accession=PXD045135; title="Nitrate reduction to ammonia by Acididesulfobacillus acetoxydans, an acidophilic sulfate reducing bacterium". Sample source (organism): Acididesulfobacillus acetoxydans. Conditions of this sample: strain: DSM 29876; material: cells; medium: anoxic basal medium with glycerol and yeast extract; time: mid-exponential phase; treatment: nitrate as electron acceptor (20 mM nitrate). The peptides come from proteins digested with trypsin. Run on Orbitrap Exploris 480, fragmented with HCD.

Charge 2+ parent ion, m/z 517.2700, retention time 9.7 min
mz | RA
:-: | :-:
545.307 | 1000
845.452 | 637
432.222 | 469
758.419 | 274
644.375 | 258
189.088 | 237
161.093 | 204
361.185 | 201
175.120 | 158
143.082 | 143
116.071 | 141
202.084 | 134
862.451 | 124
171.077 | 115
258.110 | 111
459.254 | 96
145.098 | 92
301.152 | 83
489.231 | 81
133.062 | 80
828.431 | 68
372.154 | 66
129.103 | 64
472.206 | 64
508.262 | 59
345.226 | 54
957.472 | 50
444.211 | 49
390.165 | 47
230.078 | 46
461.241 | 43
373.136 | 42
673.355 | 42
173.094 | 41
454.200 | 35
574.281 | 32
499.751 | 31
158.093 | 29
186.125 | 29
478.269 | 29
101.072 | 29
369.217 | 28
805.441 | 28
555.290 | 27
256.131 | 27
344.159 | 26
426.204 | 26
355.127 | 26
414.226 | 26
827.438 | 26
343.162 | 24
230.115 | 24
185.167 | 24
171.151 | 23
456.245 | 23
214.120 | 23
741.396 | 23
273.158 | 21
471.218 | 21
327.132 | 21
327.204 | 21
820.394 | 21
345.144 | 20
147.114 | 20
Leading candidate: STSNVLAGER 99%
PTMs: none
Elemental formula: C41H72N14O17
Theoretical neutral mass: 1032.5200 Da
Precursor error: +5.3 ppm
Share of listed intensity explained: 76%
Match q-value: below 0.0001
Residues whose order the peaks leave open: S1-T2, G8-E9
Marked peaks:
* 175.120 = y1
* 361.185 = y3
* 432.222 = y4
* 545.307 = y5
* 273.158 = y5^2
* 644.375 = y6
* 758.419 = y7
* 845.452 = y8
* 189.088 = b2
* 390.165 = b4
* 489.231 = b5
* 673.355 = b7
* 158.093 = y1-NH3
* 344.159 = y3-NH3
* 741.396 = y7-NH3
* 827.438 = y8-H2O
* 828.431 = y8-NH3
* 414.226 = y8-H2O^2
* 171.077 = b2-H2O
* 258.110 = b3-H2O
* 372.154 = b4-H2O
* 373.136 = b4-NH3
* 471.218 = b5-H2O
* 472.206 = b5-NH3
* 161.093 = a2
* 461.241 = a5
* 508.262 = precursor-H2O^2
* 186.125 = internal NV-CO
* 202.084 = internal SN
* 214.120 = internal NV
* 301.152 = internal SNV
* 327.204 = internal NVL